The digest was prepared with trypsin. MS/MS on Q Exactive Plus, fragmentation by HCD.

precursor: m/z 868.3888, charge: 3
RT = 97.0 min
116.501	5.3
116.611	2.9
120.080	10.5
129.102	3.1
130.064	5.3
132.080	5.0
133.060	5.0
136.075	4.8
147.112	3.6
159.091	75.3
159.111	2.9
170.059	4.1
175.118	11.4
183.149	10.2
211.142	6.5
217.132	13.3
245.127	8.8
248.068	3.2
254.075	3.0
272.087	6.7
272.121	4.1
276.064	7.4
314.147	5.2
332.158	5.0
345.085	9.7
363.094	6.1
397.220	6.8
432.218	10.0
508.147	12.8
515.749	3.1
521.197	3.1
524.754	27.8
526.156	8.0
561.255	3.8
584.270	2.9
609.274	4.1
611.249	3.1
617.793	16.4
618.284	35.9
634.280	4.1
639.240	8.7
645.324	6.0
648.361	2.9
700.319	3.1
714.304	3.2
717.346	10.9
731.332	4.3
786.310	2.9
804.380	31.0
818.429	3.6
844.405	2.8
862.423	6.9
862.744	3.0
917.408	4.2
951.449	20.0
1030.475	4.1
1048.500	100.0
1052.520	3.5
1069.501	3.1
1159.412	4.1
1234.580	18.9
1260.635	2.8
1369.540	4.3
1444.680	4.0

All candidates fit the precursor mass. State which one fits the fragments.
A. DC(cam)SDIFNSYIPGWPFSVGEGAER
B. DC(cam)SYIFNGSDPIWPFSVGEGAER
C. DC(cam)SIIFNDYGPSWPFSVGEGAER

Best fit: B
Matching the b and y ions to the spectrum gives 13 for A, 16 for B and 13 for C.

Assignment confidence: very strong
Peak identities: imm(F) 120.080 | imm(Y) 136.075 | imm(W) 159.091 | y1 175.118 | int PI-28 183.149 | int PI 211.142 | int PF-28 217.132 | int PF 245.127 | a2 248.068 | b2 276.064 | int PFS-18 314.147 | int PFS 332.158 | b3-18 345.085 | b3 363.094 | int PIW 397.220 | y4 432.218 | b4-18 508.147 | y10-18^2 515.749 | y10^2 524.754 | b4 526.156 | y5 561.255 | y11-17^2 609.274 | a5 611.249 | y11^2 617.793 | y6 618.284 | b5 639.240 | y7-17 700.319 | y7 717.346 | b6 786.310 | y8 804.380 | y9 951.449 | y10 1048.500 | y11 1234.580